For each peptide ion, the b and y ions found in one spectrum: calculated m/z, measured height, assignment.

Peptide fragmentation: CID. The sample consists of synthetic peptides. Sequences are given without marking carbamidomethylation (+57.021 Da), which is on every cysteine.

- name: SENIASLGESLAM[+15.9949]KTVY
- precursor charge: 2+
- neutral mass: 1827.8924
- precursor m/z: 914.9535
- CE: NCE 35
|m/e|RA|Annotation|
|-----|-----|-----|
|281.150|2|y2|
|331.125|4|b3|
|382.197|2|y3|
|444.209|4|b4|
|510.292|5|y4|
|515.246|10|b5|
|529.265|2|y9^2+|
|557.776|1|y10^2+|
|602.278|4|b6|
|614.318|2|y11^2+|
|657.328|18|y5|
|657.834|18|y12^2+|
|693.353|4|y13^2+|
|715.362|16|b7|
|724.359|9|b14^2+|
|728.365|13|y6|
|749.895|10|y14^2+|
|772.384|7|b8|
|774.882|88|b15^2+|
|806.916|100|y15^2+|
|824.417|48|b16^2+|
|841.449|9|y7|
|871.438|11|y16^2+|
|901.426|9|b9|
|928.481|6|y8|
|988.458|4|b10|
|1057.523|4|y9|
|1101.542|9|b11|
|1114.545|14|y10|
|1172.579|21|b12|
|1227.629|3|y11|
|1314.661|12|y12|
|1319.615|8|b13|
|1385.698|4|y13|
|1447.710|5|b14|
|1498.782|2|y14|
|1548.757|7|b15|
|1612.825|1|y15|
|1647.826|1|b16|

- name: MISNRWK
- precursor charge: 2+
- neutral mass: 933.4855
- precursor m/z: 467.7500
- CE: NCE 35
|m/e|RA|Annotation|
|-----|-----|-----|
|147.113|3|y1|
|245.132|12|b2|
|301.658|1|b5^2+|
|302.172|1|y4^2+|
|332.164|2|b3|
|333.192|4|y2|
|345.688|19|y5^2+|
|394.697|2|b6^2+|
|402.230|13|y6^2+|
|446.207|1|b4|
|489.293|2|y3|
|602.308|5|b5|
|603.336|7|y4|
|690.368|100|y5|
|788.387|14|b6|
|803.452|10|y6|

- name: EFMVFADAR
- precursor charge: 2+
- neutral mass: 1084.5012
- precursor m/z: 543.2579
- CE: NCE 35
|m/e|RA|Annotation|
|-----|-----|-----|
|175.119|1|y1|
|216.614|1|y4^2+|
|246.156|8|y2|
|277.118|4|b2|
|290.148|1|y5^2+|
|339.682|1|y6^2+|
|361.183|13|y3|
|405.202|4|y7^2+|
|408.159|5|b3|
|432.220|27|y4|
|507.227|11|b4|
|579.289|100|y5|
|654.296|3|b5|
|678.357|16|y6|
|725.333|2|b6|
|809.397|10|y7|
|840.360|3|b7|
|911.397|1|b8|

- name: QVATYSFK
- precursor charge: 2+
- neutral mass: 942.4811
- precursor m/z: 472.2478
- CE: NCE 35
|m/e|RA|Annotation|
|-----|-----|-----|
|147.113|2|y1|
|228.134|12|b2|
|294.181|9|y2|
|299.171|1|b3|
|323.166|1|y5^2+|
|358.684|15|y6^2+|
|381.213|55|y3|
|400.219|1|b4|
|408.219|1|y7^2+|
|544.277|100|y4|
|645.324|33|y5|
|650.314|1|b6|
|716.361|50|y6|
|797.383|1|b7|
|815.430|1|y7|

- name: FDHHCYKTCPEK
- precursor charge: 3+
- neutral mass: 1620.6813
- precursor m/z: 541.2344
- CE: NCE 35
|m/e|RA|Annotation|
|-----|-----|-----|
|147.113|1|y1|
|187.108|1|y3^2+|
|263.103|11|b2|
|267.123|1|y4^2+|
|276.155|3|y2|
|317.647|3|y5^2+|
|349.129|2|b5^2+|
|373.208|18|y3|
|400.162|15|b3|
|430.661|5|b6^2+|
|463.226|4|y7^2+|
|494.708|12|b7^2+|
|533.239|9|y4|
|543.241|3|y8^2+|
|545.232|1|b8^2+|
|611.771|100|y9^2+|
|625.247|8|b9^2+|
|634.286|40|y5|
|673.774|4|b10^2+|
|680.300|85|y10^2+|
|697.251|6|b5|
|738.295|95|b11^2+|
|762.381|12|y6|
|860.314|10|b6|
|925.445|4|y7|
|988.409|3|b7|
|1085.475|3|y8|
|1089.457|1|b8|
|1222.534|1|y9|
|1249.488|1|b9|

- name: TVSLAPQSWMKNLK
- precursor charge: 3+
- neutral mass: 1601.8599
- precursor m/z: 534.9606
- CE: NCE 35
|m/e|RA|Annotation|
|-----|-----|-----|
|147.113|1|y1|
|187.624|1|y3^2+|
|201.123|11|b2|
|260.197|1|y2|
|288.155|1|b3|
|317.191|1|y5^2+|
|374.240|1|y3|
|401.239|1|b4|
|410.231|1|y6^2+|
|453.747|1|y7^2+|
|472.277|1|b5|
|517.776|1|y8^2+|
|566.303|8|y9^2+|
|569.329|1|b6|
|601.821|8|y10^2+|
|615.321|1|b11^2+|
|633.375|1|y5|
|658.363|6|y11^2+|
|672.342|1|b12^2+|
|697.388|1|b7|
|701.879|100|y12^2+|
|728.884|1|b13^2+|
|751.413|1|y13^2+|
|784.420|1|b8|
|819.455|1|y6|
|906.487|1|y7|
|1034.545|1|y8|